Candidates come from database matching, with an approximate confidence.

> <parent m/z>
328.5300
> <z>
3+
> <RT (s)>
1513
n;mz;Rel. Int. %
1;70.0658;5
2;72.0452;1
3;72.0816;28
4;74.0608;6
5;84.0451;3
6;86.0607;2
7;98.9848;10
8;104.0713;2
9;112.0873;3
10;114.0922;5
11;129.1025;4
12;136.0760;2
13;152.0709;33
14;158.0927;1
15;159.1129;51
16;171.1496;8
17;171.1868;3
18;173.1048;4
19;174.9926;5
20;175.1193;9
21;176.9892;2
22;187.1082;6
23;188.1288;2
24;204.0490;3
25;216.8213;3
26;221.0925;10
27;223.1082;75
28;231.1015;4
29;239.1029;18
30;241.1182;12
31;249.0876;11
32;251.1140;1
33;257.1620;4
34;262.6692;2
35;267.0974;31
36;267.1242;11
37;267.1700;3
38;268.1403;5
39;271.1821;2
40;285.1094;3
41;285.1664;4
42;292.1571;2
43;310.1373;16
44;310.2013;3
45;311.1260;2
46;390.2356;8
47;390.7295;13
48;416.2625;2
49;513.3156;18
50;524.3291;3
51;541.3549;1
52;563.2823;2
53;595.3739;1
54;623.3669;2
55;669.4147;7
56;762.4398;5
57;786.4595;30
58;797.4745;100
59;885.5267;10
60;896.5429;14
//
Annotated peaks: y1 +R 175.1193, y4 +GLA 416.2625, y5 +P 513.3156, y5²⁺ 257.1620, y6 +R 669.4147, y7 +Q 797.4745, y8 +V 896.5429, b2 +SV 187.1082, y1-NH3 158.0927, y7-NH3²⁺ 390.7295, a2 159.1129, internal QR 285.1664, imm P 70.0658, imm V 72.0816, imm Q-NH3 84.0451, imm R-NH3 112.0873
Peptide matches:
#1 SVQRPGLAR (very high)
Molecular formula: C41H74N16O12
Theoretical neutral mass: 982.5672 Da
Error: +1.0 ppm
Explained intensity: 42%
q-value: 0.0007
Protein: Centromere protein T (CENPT, Q96BT3)
Location: 201-209
Taxon: Homo sapiens
Order not shown by the fragments: G6-A8

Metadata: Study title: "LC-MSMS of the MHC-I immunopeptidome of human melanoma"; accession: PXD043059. Organism: Homo sapiens. Protease digestion: not performed. Analysis was carried out on orbitrap.